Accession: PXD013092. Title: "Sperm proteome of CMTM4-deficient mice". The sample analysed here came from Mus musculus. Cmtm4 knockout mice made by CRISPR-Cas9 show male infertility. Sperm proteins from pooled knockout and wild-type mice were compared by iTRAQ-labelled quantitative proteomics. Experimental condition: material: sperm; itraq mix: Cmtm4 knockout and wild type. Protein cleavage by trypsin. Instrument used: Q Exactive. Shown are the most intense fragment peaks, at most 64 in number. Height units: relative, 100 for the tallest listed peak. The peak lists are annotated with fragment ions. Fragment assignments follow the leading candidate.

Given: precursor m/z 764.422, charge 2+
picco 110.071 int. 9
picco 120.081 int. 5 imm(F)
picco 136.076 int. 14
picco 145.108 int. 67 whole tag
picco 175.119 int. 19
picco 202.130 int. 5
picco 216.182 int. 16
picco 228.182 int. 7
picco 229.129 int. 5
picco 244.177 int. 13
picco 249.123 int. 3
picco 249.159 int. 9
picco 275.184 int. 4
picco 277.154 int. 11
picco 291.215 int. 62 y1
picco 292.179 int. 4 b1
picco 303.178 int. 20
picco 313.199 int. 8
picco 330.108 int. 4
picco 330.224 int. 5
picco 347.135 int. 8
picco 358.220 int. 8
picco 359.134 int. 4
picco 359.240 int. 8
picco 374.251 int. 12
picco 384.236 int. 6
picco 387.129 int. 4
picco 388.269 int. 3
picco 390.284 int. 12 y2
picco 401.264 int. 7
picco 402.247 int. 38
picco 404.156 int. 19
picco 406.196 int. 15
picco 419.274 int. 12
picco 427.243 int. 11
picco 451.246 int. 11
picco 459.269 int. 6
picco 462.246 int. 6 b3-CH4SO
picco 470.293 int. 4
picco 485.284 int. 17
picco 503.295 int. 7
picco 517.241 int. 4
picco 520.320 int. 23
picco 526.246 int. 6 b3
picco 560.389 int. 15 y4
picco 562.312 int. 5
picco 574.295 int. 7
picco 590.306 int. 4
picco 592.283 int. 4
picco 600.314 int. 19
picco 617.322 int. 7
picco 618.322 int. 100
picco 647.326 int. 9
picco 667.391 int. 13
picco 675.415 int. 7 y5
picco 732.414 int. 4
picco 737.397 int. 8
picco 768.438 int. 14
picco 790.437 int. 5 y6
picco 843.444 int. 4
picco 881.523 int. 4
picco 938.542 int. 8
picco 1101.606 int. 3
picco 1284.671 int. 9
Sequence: [iTRAQ4plex]-FSM[Oxidation]VIDN[Deamidated]GIVK[iTRAQ4plex], 0.80; or something unlisted, 0.20
Precursor neutral mass: 1526.829 Da